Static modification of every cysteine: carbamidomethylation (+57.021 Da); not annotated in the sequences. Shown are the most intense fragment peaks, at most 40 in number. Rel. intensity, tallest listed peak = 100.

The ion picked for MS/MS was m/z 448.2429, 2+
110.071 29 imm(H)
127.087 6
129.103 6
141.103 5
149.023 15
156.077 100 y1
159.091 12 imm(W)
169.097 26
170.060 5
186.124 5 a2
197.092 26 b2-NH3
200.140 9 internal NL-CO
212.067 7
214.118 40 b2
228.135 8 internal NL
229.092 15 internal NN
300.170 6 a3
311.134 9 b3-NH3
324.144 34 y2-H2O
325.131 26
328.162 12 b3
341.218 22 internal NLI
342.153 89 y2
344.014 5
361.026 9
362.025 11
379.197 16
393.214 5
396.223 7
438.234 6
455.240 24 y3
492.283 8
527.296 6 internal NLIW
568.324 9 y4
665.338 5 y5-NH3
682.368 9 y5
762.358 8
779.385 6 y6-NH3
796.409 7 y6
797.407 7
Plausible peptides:
1) VNNLIWH (almost certain, 99%)
Chemical formula: C42H62N12O10; Intensity explained: 73%; Bond coverage: 6 of 6; Taxon: Homo sapiens; Order not fixed by the main ion series: none

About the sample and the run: The sample analysed here came from Homo sapiens. Ion dissociation was performed by HCD.